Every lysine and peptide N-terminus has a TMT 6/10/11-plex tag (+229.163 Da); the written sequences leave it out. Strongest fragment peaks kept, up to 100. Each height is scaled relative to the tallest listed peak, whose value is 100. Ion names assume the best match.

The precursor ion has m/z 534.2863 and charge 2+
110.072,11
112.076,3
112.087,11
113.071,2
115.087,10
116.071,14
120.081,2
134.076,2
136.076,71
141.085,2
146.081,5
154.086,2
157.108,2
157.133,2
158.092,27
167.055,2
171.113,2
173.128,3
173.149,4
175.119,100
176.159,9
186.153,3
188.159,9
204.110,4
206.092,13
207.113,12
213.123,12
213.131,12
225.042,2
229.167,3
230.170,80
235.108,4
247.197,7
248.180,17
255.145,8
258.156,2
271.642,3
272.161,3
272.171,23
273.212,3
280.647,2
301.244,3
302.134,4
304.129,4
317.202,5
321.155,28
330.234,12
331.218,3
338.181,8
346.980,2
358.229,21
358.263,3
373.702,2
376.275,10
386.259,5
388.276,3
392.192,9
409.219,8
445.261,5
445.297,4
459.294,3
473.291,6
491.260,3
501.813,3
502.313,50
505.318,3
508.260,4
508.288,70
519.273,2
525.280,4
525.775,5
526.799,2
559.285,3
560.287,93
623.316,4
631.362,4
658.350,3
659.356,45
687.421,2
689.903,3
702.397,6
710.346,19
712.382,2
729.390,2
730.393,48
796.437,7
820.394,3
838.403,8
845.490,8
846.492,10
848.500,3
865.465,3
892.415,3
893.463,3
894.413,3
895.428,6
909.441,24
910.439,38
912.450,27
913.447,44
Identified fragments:
y(1): 175.119
y(2): 338.181
y(3): 409.219
y(4): 508.288
y(5): 623.316
y(6): 710.346
b(1): 358.229
b(2): 445.261
b(3): 560.287
b(4): 659.356
b(5): 730.393
b(6): 893.463
y(1)-H2O: 157.108
y(1)-NH3: 158.092
y(2)-NH3: 321.155
y(3)-NH3: 392.192
y(4)-NH3: 491.260
b(5)-H2O: 712.382
a(1): 330.234
a(4): 631.362
a(5): 702.397
a(6): 865.465
precursor-H2O^2: 525.280
precursor-NH3^2: 525.775
int VA: 171.113
int AY-CO: 207.113
int AY: 235.108
int SDV: 302.134
R-NH3 immonium: 112.087
Y immonium: 136.076
intact tag: 230.170
Rank 1: QSDVAYR
Match probability: 99%
Chemical formula: C43[13C]4H75N12[15N]O15
Theoretical neutral mass: 1066.5610 Da
Mass error: -2.8 ppm
Order not shown by the fragments: none

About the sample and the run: Organism(s): Equus caballus. Recorded for this sample: strain: Warmblood; material: gluteus medius muscle; mixed groups: myofibrillar myopathy and control horses in one TMT10 set; extract: RIPA buffer protein extract, tryptic peptides. The proteins were cleaved with trypsin. The mass spectrometer was Q Exactive HF.